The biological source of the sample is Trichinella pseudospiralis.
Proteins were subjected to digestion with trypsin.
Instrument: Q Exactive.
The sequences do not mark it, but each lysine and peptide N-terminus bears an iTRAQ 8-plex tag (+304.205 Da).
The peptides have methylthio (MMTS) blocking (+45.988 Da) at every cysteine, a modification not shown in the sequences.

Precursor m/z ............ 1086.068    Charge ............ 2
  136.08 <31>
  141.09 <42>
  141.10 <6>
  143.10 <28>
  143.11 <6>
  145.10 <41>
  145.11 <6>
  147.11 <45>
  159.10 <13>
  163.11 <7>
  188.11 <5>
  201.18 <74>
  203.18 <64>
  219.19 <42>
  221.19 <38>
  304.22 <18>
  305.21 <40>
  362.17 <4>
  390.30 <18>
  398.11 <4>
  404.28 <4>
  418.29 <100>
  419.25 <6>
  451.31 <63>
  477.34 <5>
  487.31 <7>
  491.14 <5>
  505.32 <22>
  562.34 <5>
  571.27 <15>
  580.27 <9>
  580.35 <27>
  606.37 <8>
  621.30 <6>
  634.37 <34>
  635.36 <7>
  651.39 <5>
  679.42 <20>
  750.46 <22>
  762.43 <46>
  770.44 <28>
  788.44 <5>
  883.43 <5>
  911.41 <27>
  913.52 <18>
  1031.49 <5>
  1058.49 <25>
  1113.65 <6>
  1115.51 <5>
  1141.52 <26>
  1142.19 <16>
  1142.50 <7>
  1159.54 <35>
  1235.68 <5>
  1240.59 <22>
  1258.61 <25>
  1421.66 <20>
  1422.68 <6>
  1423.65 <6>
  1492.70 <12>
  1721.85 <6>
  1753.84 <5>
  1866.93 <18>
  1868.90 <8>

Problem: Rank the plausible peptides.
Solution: LSEQCFTVYAVEK
Probability: 0.99
Next best: none found

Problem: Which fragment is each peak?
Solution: 451.31 [y1] | 580.35 [y2] | 679.42 [y3] | 750.46 [y4] | 913.52 [y5] | 1113.65 [y7] | 1753.84 [y12] | 418.29 [b1] | 505.32 [b2] | 634.37 [b3] | 762.43 [b4] | 911.41 [b5] | 1058.49 [b6] | 1159.54 [b7] | 1258.61 [b8] | 1421.66 [b9] | 1492.70 [b10] | 562.34 [y2-H2O] | 487.31 [b2-H2O] | 1141.52 [b7-H2O] | 1142.50 [b7-NH3] | 1240.59 [b8-H2O] | 390.30 [a1] | 477.34 [a2] | 606.37 [a3] | 883.43 [a5] | 398.11 [CFT internal] | 136.08 [imm Y] | 305.21 [cleaved tag]

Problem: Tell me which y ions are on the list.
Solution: y1, y2, y3, y4, y5, y7 and y12.

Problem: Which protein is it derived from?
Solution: SUMO-activating enzyme subunit 2 (uba2, A0A0V0XNT2), residues 1467 to 1479 (not unique: other genes encoding it, 2).

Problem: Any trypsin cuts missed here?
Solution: There are none.

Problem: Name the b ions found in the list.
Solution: b1, b2, b3, b4, b5, b6, b7, b8, b9 and b10.